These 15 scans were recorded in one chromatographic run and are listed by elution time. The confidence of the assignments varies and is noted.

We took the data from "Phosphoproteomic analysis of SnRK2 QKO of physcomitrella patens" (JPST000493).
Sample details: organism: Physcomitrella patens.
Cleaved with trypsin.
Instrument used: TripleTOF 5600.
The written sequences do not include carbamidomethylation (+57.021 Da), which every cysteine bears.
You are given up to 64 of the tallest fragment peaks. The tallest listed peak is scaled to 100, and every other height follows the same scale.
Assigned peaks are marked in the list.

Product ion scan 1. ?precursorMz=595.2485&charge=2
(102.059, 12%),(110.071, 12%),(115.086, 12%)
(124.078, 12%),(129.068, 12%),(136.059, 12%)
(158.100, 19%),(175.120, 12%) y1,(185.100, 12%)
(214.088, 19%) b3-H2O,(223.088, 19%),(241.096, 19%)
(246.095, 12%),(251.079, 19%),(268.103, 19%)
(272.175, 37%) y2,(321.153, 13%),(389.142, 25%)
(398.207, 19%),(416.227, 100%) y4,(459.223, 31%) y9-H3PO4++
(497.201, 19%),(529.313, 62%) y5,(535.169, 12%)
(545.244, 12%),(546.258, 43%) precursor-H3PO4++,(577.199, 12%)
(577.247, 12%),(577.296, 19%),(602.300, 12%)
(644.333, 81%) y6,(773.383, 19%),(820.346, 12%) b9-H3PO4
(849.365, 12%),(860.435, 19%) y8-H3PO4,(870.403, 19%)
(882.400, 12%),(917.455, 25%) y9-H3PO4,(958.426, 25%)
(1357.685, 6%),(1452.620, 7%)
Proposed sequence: SSGS[Phospho]FDLGSPR
Assignment confidence: very high
Stretches of unproven order: S1-F5, G8-S9

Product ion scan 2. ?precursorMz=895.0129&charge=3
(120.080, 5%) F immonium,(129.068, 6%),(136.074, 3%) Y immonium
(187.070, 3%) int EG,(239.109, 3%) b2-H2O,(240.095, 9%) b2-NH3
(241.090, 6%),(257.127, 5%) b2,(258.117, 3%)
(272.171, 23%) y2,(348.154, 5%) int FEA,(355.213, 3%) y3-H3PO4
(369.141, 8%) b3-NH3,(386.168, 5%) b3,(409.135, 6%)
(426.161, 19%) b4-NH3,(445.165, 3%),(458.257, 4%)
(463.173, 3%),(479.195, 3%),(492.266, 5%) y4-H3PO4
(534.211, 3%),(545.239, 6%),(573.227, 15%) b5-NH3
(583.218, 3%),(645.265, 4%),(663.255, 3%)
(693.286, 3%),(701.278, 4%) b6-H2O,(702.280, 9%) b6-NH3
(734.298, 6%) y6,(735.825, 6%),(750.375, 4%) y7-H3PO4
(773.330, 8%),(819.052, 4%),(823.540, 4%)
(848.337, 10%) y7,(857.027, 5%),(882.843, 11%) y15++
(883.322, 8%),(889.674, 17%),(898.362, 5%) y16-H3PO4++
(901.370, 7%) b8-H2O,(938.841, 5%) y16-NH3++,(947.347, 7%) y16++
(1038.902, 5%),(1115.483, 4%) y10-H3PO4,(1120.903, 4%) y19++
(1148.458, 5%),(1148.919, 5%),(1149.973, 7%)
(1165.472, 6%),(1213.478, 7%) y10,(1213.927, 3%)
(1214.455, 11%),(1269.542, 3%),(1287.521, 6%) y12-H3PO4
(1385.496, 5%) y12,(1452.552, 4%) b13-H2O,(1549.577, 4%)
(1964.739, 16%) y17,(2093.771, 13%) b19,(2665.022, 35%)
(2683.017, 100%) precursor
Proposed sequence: QQEGFEAESEYGDSYDNGSHT[Phospho]PR
Assignment confidence: high
Could also be: QQEGFEAESEYGDSYDNGS[Phospho]HTPR, very low
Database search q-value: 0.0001
Stretches of unproven order: F5-E6, S9-Y11, G12-D13, S14-D16, G18-S19, H20-T21, P22-R23

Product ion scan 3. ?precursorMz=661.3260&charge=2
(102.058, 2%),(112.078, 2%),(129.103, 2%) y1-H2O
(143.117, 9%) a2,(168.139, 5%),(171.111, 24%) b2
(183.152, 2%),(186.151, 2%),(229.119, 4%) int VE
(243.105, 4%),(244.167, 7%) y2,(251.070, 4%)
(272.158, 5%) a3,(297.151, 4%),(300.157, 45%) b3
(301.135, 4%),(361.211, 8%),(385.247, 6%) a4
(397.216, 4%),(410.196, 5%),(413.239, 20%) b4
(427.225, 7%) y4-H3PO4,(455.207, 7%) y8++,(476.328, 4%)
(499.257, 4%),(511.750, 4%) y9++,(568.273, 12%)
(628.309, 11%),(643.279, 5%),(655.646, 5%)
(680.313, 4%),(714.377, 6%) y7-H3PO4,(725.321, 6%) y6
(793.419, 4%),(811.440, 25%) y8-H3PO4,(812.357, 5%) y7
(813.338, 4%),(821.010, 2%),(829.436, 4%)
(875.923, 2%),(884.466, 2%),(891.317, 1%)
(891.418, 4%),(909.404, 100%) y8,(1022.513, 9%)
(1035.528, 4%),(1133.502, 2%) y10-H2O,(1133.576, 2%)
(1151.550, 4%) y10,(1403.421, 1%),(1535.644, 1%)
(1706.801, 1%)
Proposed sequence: AVEIPSSINS[Phospho]PK
Assignment confidence: high
Stretches of unproven order: A1-V2, S7-S10, P11-K12

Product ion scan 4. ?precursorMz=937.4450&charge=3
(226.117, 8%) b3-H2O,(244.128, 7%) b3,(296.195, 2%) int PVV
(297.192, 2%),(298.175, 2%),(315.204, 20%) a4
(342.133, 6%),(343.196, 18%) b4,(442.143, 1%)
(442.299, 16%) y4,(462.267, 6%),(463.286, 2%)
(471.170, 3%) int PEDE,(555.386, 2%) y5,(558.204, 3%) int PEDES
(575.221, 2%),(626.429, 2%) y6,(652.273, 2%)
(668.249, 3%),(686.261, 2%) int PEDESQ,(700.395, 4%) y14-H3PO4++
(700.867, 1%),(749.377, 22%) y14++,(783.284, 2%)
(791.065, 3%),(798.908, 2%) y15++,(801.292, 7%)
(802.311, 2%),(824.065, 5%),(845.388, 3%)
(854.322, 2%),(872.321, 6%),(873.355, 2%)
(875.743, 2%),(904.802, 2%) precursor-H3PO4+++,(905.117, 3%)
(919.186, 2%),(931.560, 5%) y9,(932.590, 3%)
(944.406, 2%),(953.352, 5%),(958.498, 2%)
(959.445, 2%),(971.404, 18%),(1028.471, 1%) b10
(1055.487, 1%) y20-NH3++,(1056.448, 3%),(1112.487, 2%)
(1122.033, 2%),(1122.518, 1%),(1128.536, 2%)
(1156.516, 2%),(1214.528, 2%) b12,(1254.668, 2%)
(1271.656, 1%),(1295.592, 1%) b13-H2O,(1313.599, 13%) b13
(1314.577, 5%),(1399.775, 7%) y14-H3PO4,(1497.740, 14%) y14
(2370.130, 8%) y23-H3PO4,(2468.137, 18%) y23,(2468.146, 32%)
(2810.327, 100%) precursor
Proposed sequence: VSGVPEDESQDAVPSSQS[Phospho]PAHAIPVVK
Assignment confidence: low
Could also be: VSGVPEDESQDAVPSS[Phospho]QSPAHAIPVVK, very low; VSGVPEDESQDAVPS[Phospho]SQSPAHAIPVVK, very low

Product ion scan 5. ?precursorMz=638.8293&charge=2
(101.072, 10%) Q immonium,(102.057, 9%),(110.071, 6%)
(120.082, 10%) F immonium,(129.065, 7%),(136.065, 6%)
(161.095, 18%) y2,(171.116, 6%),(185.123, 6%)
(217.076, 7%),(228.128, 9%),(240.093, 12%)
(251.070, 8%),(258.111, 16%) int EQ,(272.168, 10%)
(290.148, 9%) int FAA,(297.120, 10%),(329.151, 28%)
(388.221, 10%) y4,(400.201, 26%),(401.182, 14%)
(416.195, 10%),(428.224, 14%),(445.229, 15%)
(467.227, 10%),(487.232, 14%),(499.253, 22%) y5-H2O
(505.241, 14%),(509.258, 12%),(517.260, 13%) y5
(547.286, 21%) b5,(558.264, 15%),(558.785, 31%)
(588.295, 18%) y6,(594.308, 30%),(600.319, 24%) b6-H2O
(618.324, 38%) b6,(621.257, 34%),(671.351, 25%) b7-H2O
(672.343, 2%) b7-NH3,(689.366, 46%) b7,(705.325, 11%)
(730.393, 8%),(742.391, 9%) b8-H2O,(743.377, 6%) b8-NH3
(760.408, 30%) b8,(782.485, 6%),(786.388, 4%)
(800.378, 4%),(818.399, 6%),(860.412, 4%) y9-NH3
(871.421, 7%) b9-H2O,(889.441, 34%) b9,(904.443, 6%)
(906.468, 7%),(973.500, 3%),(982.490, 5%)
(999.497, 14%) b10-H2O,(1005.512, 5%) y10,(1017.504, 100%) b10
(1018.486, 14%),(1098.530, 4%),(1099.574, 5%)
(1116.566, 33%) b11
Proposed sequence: LASQFAAAEQVAA
Assignment confidence: very high
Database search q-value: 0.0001
Stretches of unproven order: L1-S3, Q4-F5

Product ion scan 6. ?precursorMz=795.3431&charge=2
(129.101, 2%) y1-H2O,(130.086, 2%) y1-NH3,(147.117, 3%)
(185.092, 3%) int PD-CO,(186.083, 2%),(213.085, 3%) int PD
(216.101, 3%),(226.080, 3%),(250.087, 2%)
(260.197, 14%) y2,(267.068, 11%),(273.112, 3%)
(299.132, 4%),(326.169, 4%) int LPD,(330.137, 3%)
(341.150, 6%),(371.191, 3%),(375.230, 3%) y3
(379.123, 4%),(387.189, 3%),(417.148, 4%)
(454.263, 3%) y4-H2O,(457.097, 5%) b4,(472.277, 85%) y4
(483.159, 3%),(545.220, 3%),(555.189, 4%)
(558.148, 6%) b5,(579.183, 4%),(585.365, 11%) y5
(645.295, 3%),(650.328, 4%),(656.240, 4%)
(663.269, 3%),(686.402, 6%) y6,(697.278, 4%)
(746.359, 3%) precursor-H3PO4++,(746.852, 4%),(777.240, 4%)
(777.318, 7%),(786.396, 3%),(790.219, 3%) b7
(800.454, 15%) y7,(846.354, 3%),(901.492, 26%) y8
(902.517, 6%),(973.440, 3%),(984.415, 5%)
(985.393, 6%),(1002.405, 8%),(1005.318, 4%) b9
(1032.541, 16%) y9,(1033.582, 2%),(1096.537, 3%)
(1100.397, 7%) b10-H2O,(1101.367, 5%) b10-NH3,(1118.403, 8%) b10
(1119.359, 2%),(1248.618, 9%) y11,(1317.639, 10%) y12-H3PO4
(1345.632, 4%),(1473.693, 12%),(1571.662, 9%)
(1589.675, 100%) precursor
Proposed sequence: SSS[Phospho]DTMTNTLPDLK
Assignment confidence: low
Could also be: SS[Phospho]SDTMTNTLPDLK, very low; S[Phospho]SSDTMTNTLPDLK, very low

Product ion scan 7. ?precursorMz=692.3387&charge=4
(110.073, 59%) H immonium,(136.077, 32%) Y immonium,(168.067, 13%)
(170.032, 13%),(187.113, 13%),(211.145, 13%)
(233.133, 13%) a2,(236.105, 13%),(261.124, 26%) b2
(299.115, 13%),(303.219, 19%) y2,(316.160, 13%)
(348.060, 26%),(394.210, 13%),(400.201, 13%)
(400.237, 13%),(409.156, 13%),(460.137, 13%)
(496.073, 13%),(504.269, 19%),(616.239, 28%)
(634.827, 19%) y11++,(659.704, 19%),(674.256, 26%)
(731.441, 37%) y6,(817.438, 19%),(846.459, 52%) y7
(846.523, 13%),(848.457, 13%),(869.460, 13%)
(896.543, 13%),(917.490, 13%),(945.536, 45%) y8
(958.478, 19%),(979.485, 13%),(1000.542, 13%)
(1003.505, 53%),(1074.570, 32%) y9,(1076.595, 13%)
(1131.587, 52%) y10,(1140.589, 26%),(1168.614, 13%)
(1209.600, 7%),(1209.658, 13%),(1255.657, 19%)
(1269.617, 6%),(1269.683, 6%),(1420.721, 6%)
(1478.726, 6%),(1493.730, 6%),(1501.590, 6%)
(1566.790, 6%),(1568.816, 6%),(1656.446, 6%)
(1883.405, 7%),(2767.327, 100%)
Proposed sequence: YPSM[Oxidation]PRYPLS[Phospho]PLHGEVDVSEIRK
Assignment confidence: moderate
Could also be: YPS[Phospho]M[Oxidation]PRYPLSPLHGEVDVSEIRK, very low; YPSM[Oxidation]PRY[Phospho]PLSPLHGEVDVSEIRK, very low

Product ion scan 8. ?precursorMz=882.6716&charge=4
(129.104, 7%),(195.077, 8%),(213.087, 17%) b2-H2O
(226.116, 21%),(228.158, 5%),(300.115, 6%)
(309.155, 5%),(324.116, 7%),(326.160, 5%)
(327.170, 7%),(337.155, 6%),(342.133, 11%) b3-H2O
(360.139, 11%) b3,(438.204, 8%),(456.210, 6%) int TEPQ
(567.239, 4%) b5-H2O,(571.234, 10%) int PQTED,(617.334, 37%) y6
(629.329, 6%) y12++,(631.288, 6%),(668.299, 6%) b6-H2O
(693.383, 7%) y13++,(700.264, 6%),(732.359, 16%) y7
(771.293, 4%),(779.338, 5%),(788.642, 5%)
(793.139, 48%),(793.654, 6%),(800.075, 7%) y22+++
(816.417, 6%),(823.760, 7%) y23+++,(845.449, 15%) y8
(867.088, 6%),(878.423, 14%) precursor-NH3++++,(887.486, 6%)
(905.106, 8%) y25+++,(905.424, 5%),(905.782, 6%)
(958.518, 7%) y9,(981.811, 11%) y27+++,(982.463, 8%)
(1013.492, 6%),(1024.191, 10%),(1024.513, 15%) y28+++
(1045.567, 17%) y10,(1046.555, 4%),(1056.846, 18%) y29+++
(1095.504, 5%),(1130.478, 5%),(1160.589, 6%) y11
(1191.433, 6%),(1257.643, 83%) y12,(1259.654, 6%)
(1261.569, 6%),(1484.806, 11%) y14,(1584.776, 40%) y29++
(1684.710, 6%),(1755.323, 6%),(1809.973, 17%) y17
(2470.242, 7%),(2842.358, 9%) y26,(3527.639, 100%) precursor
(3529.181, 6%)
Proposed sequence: ETEPQTEDEAPRAPS[Phospho]PIDVKPDSLLDGNSLAR
Assignment confidence: moderate
Could also be: ETEPQT[Phospho]EDEAPRAPSPIDVKPDSLLDGNSLAR, very low

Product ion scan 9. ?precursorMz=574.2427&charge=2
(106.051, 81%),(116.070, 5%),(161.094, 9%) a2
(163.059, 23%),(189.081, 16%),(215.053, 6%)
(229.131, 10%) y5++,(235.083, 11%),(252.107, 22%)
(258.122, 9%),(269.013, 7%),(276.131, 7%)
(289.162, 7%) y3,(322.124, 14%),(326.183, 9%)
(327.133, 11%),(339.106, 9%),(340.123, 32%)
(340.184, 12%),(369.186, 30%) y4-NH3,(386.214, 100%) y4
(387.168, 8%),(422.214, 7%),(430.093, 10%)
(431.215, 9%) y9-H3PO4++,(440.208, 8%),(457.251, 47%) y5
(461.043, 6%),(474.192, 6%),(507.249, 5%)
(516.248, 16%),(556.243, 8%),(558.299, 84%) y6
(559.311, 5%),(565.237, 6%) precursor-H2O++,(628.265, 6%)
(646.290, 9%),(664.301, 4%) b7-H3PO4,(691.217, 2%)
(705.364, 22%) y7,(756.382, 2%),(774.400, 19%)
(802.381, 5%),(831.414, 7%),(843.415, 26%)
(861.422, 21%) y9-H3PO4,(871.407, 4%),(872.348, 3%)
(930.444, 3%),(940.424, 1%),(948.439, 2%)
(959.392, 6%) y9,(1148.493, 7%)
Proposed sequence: TSSS[Phospho]FTAPGGR
Assignment confidence: high
Could also be: TSS[Phospho]SFTAPGGR, very low
Stretches of unproven order: T1-S2, S3-S4, G9-R11

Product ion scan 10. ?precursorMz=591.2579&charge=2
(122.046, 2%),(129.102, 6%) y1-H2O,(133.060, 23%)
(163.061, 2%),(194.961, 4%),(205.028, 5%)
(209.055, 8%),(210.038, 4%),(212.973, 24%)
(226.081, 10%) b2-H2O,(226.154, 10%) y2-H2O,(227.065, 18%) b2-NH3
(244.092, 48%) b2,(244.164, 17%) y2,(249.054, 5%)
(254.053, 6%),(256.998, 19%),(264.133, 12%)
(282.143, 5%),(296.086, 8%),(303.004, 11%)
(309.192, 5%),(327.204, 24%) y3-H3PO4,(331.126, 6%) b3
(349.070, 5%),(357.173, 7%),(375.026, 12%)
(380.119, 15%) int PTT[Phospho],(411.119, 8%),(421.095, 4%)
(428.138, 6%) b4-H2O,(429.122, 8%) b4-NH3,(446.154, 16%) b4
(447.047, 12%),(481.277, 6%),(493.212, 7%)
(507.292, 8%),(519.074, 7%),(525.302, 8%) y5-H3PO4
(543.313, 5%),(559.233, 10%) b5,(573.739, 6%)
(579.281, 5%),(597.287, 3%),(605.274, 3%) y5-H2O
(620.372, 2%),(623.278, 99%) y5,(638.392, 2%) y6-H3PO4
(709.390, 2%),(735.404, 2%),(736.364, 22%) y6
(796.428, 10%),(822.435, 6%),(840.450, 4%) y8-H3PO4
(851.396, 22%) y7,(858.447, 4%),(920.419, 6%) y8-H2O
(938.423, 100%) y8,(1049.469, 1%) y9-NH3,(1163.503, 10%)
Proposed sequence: DQSDIPTT[Phospho]PK
Assignment confidence: very high
Stretches of unproven order: D1-Q2, P6-T8, P9-K10

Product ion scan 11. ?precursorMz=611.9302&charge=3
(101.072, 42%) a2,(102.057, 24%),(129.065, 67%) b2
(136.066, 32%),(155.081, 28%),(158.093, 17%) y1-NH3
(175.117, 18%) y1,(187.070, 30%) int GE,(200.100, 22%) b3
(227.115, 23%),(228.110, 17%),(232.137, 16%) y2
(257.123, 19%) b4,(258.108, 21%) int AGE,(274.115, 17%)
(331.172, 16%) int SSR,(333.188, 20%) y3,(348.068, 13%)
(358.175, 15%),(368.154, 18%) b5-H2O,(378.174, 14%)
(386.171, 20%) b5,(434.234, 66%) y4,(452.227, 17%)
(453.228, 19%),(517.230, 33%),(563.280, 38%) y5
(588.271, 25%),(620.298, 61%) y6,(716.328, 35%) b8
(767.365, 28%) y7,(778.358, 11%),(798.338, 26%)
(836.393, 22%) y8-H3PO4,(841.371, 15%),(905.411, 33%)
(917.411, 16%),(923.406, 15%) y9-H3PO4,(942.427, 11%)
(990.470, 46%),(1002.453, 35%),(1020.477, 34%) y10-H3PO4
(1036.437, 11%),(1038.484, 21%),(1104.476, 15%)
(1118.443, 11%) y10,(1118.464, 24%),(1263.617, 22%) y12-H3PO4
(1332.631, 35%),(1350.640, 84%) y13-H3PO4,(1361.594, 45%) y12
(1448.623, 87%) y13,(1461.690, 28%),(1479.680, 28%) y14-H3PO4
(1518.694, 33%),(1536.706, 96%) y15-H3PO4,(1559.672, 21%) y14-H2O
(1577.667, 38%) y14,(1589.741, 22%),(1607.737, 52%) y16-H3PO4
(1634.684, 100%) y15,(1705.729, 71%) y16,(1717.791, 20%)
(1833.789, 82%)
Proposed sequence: GAAGESSRPSS[Phospho]FGETTGR
Assignment confidence: moderate
Could also be: GAAGESSRPS[Phospho]SFGETTGR, very low

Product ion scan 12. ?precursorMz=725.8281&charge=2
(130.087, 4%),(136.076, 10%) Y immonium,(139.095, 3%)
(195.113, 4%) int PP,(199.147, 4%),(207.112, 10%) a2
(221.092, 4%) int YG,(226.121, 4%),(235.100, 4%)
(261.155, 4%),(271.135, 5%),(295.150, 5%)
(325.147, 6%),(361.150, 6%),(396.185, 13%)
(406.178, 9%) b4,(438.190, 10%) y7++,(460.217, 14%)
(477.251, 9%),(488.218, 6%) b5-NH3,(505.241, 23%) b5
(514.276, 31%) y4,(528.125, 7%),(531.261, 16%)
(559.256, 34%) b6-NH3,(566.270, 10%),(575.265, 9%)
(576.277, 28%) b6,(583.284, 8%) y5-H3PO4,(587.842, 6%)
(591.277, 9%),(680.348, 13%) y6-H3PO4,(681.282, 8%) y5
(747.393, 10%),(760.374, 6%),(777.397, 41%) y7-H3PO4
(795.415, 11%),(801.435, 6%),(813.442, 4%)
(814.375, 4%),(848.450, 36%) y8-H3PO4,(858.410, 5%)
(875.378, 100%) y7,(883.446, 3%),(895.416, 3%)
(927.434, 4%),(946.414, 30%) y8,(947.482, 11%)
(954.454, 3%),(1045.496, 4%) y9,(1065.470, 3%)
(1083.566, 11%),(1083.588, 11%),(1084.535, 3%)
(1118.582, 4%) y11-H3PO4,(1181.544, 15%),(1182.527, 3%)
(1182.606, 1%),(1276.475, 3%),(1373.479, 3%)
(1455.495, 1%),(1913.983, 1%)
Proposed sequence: AYGNVAPPS[Phospho]PQNR
Assignment confidence: very high
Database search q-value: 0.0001
Stretches of unproven order: A1-N4, P10-R13

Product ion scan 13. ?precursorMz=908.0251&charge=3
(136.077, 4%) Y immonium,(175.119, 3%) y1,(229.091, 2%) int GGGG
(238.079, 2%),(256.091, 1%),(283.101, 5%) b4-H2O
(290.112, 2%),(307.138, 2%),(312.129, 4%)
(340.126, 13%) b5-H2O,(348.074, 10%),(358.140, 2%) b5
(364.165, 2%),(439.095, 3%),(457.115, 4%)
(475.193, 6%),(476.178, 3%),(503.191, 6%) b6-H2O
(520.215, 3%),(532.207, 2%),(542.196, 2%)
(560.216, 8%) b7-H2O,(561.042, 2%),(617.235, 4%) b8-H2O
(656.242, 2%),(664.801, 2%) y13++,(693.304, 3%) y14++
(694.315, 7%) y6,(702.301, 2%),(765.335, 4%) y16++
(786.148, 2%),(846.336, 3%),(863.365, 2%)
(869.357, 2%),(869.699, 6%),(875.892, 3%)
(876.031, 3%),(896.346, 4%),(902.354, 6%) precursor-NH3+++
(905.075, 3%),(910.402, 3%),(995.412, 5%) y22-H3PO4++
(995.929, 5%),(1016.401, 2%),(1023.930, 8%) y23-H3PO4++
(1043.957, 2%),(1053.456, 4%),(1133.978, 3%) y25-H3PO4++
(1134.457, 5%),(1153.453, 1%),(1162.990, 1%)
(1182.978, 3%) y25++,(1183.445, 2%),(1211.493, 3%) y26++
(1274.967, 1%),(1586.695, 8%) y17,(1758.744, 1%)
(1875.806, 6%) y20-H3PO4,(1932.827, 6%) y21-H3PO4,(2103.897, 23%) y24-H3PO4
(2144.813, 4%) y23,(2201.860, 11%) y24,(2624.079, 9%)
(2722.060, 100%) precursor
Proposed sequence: EGGGGYGGGGGS[Phospho]YGGSGGGGYGSRPSYGDR
Assignment confidence: high
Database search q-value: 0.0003
Stretches of unproven order: E1-G4, G8-Y13, G15-S16, G18-R24, P25-D29

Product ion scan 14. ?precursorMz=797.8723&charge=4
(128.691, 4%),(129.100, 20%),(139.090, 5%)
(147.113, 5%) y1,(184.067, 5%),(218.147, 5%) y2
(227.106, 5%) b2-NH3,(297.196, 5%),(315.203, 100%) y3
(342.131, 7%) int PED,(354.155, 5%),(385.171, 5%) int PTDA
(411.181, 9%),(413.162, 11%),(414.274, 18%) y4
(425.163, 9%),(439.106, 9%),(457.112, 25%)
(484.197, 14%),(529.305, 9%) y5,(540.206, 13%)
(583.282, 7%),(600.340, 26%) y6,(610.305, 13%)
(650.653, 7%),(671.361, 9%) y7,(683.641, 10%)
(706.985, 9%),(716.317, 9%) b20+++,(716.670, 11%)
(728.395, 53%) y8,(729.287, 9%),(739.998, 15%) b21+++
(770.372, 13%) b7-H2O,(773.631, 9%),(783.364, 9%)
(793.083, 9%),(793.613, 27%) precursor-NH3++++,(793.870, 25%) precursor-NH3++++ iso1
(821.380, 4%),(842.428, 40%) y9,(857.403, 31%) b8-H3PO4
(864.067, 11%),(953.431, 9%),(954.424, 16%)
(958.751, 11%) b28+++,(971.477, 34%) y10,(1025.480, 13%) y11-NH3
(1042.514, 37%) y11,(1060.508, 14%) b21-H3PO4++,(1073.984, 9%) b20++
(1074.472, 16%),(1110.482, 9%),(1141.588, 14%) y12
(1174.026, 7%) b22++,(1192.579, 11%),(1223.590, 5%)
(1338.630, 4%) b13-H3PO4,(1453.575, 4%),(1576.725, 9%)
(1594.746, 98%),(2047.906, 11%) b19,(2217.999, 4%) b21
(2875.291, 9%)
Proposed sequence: KDESEKAS[Phospho]PPTDAKPEDAAVAENGAADVPAK
Assignment confidence: moderate
Could also be: KDES[Phospho]EKASPPTDAKPEDAAVAENGAADVPAK, very low

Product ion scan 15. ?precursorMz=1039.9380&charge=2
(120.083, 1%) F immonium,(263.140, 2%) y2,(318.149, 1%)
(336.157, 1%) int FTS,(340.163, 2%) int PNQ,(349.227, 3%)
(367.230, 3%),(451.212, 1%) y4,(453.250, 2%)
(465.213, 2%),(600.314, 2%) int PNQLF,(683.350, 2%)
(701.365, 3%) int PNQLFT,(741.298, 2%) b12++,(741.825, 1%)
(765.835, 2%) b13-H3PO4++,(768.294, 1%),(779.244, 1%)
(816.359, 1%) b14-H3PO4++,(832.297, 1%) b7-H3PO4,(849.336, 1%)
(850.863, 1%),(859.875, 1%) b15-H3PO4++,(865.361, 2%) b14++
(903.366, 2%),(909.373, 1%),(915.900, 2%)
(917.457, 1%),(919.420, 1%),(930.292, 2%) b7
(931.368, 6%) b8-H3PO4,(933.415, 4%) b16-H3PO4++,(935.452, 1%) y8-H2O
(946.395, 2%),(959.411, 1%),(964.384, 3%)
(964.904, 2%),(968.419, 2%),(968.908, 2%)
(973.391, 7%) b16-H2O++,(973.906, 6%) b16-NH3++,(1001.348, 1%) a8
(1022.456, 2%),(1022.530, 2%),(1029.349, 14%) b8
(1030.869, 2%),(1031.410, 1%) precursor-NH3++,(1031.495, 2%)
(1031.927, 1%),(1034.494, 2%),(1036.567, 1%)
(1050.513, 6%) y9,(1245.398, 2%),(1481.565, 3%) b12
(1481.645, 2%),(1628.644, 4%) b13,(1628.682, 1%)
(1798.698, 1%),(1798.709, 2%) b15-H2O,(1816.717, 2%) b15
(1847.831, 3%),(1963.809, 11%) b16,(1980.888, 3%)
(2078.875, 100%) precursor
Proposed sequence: S[Phospho]YSNM[Oxidation]HNVPNQLFTSFP
Assignment confidence: low
Could also be: SYS[Phospho]NM[Oxidation]HNVPNQLFTSFP, very low